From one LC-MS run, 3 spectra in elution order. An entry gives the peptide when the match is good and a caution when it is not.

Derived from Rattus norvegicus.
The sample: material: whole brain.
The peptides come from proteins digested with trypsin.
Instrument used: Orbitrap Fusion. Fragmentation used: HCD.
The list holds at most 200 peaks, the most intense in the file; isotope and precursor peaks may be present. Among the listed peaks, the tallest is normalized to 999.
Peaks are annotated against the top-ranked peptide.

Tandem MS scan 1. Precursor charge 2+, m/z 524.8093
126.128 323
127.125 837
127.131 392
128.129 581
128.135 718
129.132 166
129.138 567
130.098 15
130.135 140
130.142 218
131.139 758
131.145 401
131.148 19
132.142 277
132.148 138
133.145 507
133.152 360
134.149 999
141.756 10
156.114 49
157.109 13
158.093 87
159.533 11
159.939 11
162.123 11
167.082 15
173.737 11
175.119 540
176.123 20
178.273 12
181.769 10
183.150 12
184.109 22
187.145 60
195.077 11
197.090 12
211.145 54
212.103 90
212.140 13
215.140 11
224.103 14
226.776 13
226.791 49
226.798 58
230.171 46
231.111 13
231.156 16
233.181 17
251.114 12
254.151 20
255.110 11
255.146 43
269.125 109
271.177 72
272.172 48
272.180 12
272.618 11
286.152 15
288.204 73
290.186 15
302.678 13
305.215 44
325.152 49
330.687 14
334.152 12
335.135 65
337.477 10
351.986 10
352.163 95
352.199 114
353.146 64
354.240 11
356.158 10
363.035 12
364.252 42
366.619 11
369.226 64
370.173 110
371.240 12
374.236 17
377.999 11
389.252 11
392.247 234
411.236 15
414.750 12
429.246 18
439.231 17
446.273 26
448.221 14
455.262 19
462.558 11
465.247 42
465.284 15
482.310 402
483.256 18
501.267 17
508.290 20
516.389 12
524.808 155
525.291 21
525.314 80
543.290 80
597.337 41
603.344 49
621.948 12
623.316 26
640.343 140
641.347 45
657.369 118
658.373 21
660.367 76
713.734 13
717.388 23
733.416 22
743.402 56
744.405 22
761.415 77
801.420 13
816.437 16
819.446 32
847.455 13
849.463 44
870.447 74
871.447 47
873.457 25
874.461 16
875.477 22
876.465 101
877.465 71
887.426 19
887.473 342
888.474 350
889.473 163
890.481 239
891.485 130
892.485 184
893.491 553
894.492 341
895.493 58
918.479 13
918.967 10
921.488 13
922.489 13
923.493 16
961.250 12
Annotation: tag reporter 134.149, tag reporter 127.125, tag reporter 131.139, tag reporter 128.135, tag reporter 128.129, tag reporter 129.138, y1 175.119, tag reporter 133.145, tag reporter 131.145, tag reporter 127.131, tag reporter 133.152, tag reporter 126.128, tag reporter 132.142, b1 392.247, tag reporter 130.142, tag reporter 129.132, prec^2+ 524.808, tag reporter 130.135, y6-17 640.343, tag reporter 132.148, y6 657.369, internal PNGT 370.173, internal PNG 269.125, y1-17 158.093, prec^2+ 13C 525.314, y5-17 543.290, b5 761.415, b4 660.367, y2 288.204, y2-17 271.177, b5-18 743.402, b3 603.344, y6-17 13C 641.347, whole tag 305.215, a1 364.252, y4 446.273, b5-18 13C 744.405, a5 733.416, y6 13C 658.373, y1 13C 176.123, tag reporter 131.148, internal PNGTI 483.256, y4-17 429.246, y1-18 157.109, y3-18 371.240, y2-17 13C 272.180, y3 389.252
Proposed sequence: [+304.2071]-SPNGTIR, fair, 75%

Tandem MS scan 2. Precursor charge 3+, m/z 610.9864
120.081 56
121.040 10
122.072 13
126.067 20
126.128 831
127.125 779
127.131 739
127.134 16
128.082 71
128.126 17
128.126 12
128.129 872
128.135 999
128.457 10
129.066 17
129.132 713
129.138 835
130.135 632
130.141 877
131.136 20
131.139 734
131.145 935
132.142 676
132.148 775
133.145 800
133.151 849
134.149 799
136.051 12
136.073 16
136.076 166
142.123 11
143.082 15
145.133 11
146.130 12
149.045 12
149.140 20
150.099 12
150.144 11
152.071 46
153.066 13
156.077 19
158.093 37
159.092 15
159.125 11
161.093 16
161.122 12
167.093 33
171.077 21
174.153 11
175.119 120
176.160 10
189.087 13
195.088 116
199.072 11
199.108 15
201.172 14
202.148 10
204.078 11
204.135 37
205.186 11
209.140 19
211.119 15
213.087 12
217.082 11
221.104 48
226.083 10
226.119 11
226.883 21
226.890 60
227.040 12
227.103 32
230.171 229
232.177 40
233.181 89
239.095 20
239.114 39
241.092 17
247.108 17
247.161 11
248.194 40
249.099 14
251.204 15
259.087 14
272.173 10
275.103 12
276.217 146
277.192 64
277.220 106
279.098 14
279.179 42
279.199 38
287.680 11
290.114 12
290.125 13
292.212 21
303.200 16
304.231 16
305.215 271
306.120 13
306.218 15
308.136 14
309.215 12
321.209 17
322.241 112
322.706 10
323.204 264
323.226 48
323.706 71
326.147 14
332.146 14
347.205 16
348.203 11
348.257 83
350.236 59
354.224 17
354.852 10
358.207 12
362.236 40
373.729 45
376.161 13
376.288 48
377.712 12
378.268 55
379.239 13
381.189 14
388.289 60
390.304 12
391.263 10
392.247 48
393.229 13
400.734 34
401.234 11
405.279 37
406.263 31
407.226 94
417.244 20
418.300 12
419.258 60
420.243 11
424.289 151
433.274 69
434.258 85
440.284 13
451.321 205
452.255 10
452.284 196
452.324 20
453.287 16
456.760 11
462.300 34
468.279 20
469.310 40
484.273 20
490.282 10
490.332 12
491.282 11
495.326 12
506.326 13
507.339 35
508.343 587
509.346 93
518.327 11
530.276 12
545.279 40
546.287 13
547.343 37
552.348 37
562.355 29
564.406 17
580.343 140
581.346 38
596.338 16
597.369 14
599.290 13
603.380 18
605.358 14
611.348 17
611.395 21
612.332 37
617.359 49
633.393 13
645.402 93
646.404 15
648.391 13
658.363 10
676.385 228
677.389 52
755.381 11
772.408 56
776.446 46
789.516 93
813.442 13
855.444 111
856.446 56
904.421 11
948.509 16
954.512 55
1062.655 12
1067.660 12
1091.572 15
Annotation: tag reporter 128.135, tag reporter 131.145, tag reporter 130.141, tag reporter 128.129, tag reporter 133.151, tag reporter 129.138, tag reporter 126.128, tag reporter 133.145, tag reporter 134.149, tag reporter 127.125, tag reporter 132.148, tag reporter 127.131, tag reporter 131.139, tag reporter 129.132, tag reporter 132.142, tag reporter 130.135, whole tag 305.215, b3 676.385, y1 175.119, y8-64 855.444, b4^2+ 407.226, b1 434.258, y7 772.408, y8-64 13C 856.446, y9-64 954.512, b3 13C 677.389, y5 545.279, b2 547.343, y1-17 158.093, a1 406.263, tag reporter 131.136, tag reporter 128.126, tag reporter 127.134, y10-64 1091.572, whole tag 13C 306.218, y5 13C 546.287, a3 648.391, b4 813.442, tag reporter 128.126, b6^2+ 530.276, y7-17 755.381, b5^2+ 456.760, y6 658.363
Proposed sequence: [+304.2071]-EIEHVM[+15.9949]NLGNQAR, tentative, 40%

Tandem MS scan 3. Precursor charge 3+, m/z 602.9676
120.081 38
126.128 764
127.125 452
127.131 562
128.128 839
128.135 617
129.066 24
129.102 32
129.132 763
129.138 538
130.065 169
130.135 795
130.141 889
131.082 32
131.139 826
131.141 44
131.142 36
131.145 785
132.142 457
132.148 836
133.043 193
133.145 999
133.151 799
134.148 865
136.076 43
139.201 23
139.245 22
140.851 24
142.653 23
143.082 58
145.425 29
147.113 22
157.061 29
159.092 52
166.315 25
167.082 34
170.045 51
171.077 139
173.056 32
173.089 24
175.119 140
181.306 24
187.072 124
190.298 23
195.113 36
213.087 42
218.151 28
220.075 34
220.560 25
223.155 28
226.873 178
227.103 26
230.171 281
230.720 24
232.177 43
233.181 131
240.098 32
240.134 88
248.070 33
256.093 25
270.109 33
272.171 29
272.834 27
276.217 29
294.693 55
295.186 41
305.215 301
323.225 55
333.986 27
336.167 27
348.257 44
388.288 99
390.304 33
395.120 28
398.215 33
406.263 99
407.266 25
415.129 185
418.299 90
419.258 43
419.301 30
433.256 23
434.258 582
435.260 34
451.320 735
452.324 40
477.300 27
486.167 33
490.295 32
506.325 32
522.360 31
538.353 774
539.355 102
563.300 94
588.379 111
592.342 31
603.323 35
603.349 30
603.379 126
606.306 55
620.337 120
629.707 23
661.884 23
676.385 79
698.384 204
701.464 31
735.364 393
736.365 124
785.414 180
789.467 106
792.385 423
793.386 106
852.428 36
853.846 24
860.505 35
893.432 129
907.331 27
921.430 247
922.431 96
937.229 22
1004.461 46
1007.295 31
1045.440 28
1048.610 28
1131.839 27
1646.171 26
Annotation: tag reporter 133.145, tag reporter 130.141, tag reporter 134.148, tag reporter 128.128, tag reporter 132.148, tag reporter 131.139, tag reporter 133.151, tag reporter 130.135, tag reporter 131.145, y2 538.353, tag reporter 126.128, tag reporter 129.132, y1 451.320, tag reporter 128.135, b1 434.258, tag reporter 127.131, tag reporter 129.138, tag reporter 132.142, tag reporter 127.125, b4 792.385, b3 735.364, whole tag 305.215, b5 921.430, y3 698.384, immonium C(cam) 133.043, y4 785.414, a5 893.432, b3 13C 736.365, internal GE 187.072, b2 620.337, b4 13C 793.386, y2 13C 539.355, a1 406.263, b5 13C 922.431, immonium W 159.092, b6-18 1004.461, tag reporter 131.141, y1 13C 452.324, tag reporter 131.142, internal SC[+57.0215]-28 220.075, b1 13C 435.260, internal SC[+57.0215] 248.070, internal DG 173.056, a2 592.342, a1 13C 407.266
Proposed sequence: [+304.2071]-EWDGETSC[+57.0215]SK[+304.2071], firm, 99%
Theoretical neutral mass: 1805.8751 Da